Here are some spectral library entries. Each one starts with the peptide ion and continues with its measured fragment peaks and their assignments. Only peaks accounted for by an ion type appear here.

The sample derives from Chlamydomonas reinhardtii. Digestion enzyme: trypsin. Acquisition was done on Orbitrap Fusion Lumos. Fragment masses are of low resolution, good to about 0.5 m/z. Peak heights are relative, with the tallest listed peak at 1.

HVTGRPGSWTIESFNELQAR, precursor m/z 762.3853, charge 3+
-----
mz:1735.7 int:0.08 [y(15) isotope],
mz:1734.8 int:0.10 [y(15)],
mz:1307.6 int:0.10 [y(11)],
mz:1206.7 int:0.12 [y(10)],
mz:1094.5 int:0.08 [y(9) isotope],
mz:1093.5 int:0.25 [y(9)],
mz:1079.6 int:0.06 [b(10)],
mz:1075.5 int:0.31 [y(9)-H2O],
mz:1075.0 int:0.63 [y(19) 2+],
mz:1062.4 int:0.08 [b(10)-NH3],
mz:1051.5 int:0.07 [a(10)],
mz:1025.5 int:0.53 [y(18) 2+],
mz:975.0 int:0.09 [y(17) 2+],
mz:965.5 int:0.16 [y(8) isotope],
mz:964.5 int:0.45 [y(8)],
mz:878.3 int:0.08 [y(7) isotope],
mz:877.5 int:0.19 [y(7)],
mz:730.4 int:0.10 [y(6)],
mz:616.3 int:0.08 [y(5)],
mz:540.3 int:0.14 [b(10) 2+],
mz:531.4 int:0.06 [b(10)-H2O 2+],
mz:487.3 int:0.14 [y(4)],
mz:357.2 int:0.07 [y(3)-NH3],
mz:244.1 int:0.07 [y(4) 2+],
mz:237.2 int:0.42 [b(2)],
mz:209.2 int:1.00 [a(2)],
mz:175.2 int:0.14 [y(1)],
mz:159.1 int:0.10 [immonium W]
-----
Certainty: 99%

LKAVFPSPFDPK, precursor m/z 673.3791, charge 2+
-----
mz:1105.6 int:0.12 [y(10) isotope],
mz:1104.6 int:0.21 [y(10)],
mz:1102.7 int:0.06 [b(10)],
mz:1034.6 int:0.07 [y(9) isotope],
mz:1033.6 int:0.09 [y(9)],
mz:935.5 int:0.12 [y(8) isotope],
mz:934.5 int:0.31 [y(8)],
mz:788.4 int:0.18 [y(7) isotope],
mz:787.4 int:0.48 [y(7)],
mz:769.4 int:0.04 [y(7)-H2O],
mz:690.4 int:0.10 [y(6)],
mz:604.3 int:0.10 [y(5) isotope],
mz:603.3 int:0.37 [y(5)],
mz:585.3 int:0.04 [y(5)-H2O],
mz:559.4 int:0.08 [b(5)],
mz:531.4 int:0.05 [a(5)],
mz:412.3 int:0.06 [b(4)],
mz:384.3 int:0.05 [a(4)],
mz:359.2 int:0.05 [y(3)],
mz:313.3 int:0.18 [b(3)],
mz:295.3 int:0.07 [b(3)-H2O],
mz:244.2 int:0.67 [y(2)],
mz:242.2 int:0.22 [b(2)],
mz:226.3 int:0.13 [y(2)-H2O],
mz:225.2 int:0.05 [b(2)-NH3],
mz:147.2 int:0.09 [y(1)],
mz:129.2 int:1.00 [y(1)-H2O],
mz:120.2 int:0.08 [immonium F]
-----
Certainty: 99%

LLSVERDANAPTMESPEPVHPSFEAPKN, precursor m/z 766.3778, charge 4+
-----
mz:1449.8 int:0.12 [y(13) isotope],
mz:1448.8 int:0.13 [y(13)],
mz:1267.7 int:0.17 [b(12)],
mz:1223.6 int:0.17 [y(11) isotope],
mz:1222.7 int:0.37 [y(11)],
mz:1070.6 int:0.54 [b(10) isotope],
mz:1069.6 int:0.89 [b(10)],
mz:1041.6 int:0.58 [a(10)],
mz:1026.5 int:0.19 [y(9)],
mz:999.6 int:0.18 [b(9) isotope],
mz:998.5 int:0.47 [b(9)],
mz:997.9 int:0.14 [y(18) 2+],
mz:890.5 int:0.41 [y(8) isotope],
mz:889.5 int:0.84 [y(8)],
mz:884.6 int:0.12 [b(8)],
mz:832.8 int:0.11 [y(15) 2+],
mz:823.9 int:0.14 [y(15)-H2O 2+],
mz:724.9 int:0.25 [y(13) 2+],
mz:665.5 int:0.11 [y(18) 3+],
mz:611.8 int:0.31 [y(11) 2+],
mz:499.8 int:0.13 [b(9) 2+],
mz:429.3 int:0.22 [y(4)],
mz:359.2 int:0.11 [y(3) isotope],
mz:358.2 int:0.55 [y(3)],
mz:314.2 int:0.13 [b(3)],
mz:296.2 int:0.12 [b(3)-H2O],
mz:261.1 int:0.20 [y(2)],
mz:199.2 int:1.00 [a(2)]
-----
Certainty: 99%

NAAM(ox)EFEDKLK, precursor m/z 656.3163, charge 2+
-----
mz:1127.6 int:0.11 [y(9) isotope],
mz:1126.6 int:0.24 [y(9)],
mz:1056.6 int:0.17 [y(8) isotope],
mz:1055.6 int:0.35 [y(8)],
mz:909.5 int:0.44 [y(7) isotope],
mz:908.5 int:0.76 [y(7)],
mz:891.6 int:0.18 [y(7)-H2O isotope],
mz:890.5 int:0.27 [y(7)-H2O],
mz:780.5 int:0.28 [y(6) isotope],
mz:779.5 int:0.72 [y(6)],
mz:762.5 int:0.11 [y(6)-NH3],
mz:632.4 int:0.39 [y(5)],
mz:614.4 int:0.12 [y(5)-H2O],
mz:599.3 int:0.12 [y(10) 2+],
mz:563.8 int:0.21 [y(9) 2+],
mz:528.3 int:0.20 [y(8) 2+],
mz:503.3 int:0.34 [y(4)],
mz:388.3 int:0.45 [y(3)],
mz:260.3 int:0.28 [y(2)],
mz:257.2 int:0.44 [b(3)],
mz:240.1 int:0.24 [b(3)-NH3],
mz:239.1 int:0.11 [b(3)-H2O],
mz:186.1 int:0.96 [b(2)],
mz:169.1 int:0.12 [b(2)-NH3],
mz:158.1 int:1.00 [a(2)],
mz:147.2 int:0.38 [y(1)],
mz:129.1 int:0.56 [y(1)-H2O]
-----
Certainty: 99%

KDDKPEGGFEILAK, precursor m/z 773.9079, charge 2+
-----
mz:1216.6 int:0.51 [b(11)],
mz:1104.5 int:0.28 [b(10) isotope],
mz:1103.6 int:0.76 [b(10)],
mz:1060.6 int:1.00 [y(10)],
mz:957.4 int:0.34 [b(9)-NH3],
mz:770.4 int:0.24 [b(7)],
mz:713.3 int:0.35 [b(6)],
mz:552.3 int:0.41 [b(10) 2+],
mz:359.1 int:0.57 [b(3)],
mz:244.1 int:0.17 [b(2)],
mz:226.2 int:0.62 [b(2)-H2O],
mz:218.2 int:0.80 [y(2)],
mz:200.2 int:0.27 [y(2)-H2O],
mz:147.1 int:0.29 [y(1)]
-----
Certainty: 99%